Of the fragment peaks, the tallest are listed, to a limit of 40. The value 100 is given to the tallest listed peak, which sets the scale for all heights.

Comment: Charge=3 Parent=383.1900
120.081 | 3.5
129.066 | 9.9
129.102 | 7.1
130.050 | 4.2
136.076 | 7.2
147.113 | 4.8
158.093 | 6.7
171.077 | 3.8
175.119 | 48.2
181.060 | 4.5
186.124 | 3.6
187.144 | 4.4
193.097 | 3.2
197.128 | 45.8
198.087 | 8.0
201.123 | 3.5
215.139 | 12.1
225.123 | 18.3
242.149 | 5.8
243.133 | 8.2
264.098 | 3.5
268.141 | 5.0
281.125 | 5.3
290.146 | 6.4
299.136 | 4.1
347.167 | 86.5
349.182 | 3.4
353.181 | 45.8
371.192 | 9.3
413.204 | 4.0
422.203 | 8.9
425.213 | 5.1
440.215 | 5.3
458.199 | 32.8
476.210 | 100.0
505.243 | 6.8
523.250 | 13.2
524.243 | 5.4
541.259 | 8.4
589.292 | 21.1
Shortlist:
1. EIQSTLEGDR (99%)
Modified residues: none
Chemical formula: C46H78N14O20
Calculated monoisotopic mass: 1146.5517 Da
Mass error: -3.1 ppm
Source protein: LLGL scribble cell polarity complex component 2 (LLGL2, Q6P1M3)
Fragment assignments:
120.081 | 3.5 = ?
129.066 | 9.9 = ?
129.102 | 7.1 = ?
130.050 | 4.2 = ?
136.076 | 7.2 = ?
147.113 | 4.8 = ?
158.093 | 6.7 = y1-NH3
171.077 | 3.8 = ?
175.119 | 48.2 = y1
181.060 | 4.5 = ?
186.124 | 3.6 = ?
187.144 | 4.4 = ?
193.097 | 3.2 = ?
197.128 | 45.8 = ?
198.087 | 8.0 = ?
201.123 | 3.5 = ?
215.139 | 12.1 = a2
225.123 | 18.3 = b2-H2O
242.149 | 5.8 = int(IQ)
243.133 | 8.2 = b2
264.098 | 3.5 = ?
268.141 | 5.0 = ?
281.125 | 5.3 = ?
290.146 | 6.4 = y2
299.136 | 4.1 = ?
347.167 | 86.5 = y3
349.182 | 3.4 = ?
353.181 | 45.8 = b3-H2O
371.192 | 9.3 = b3
413.204 | 4.0 = ?
422.203 | 8.9 = ?
425.213 | 5.1 = ?
440.215 | 5.3 = b4-H2O
458.199 | 32.8 = y4-H2O
476.210 | 100.0 = y4
505.243 | 6.8 = ?
523.250 | 13.2 = ?
524.243 | 5.4 = ?
541.259 | 8.4 = b5-H2O
589.292 | 21.1 = y5

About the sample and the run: Derived from Homo sapiens. Proteolysis was carried out with trypsin. The spectra were recorded with HCD fragmentation.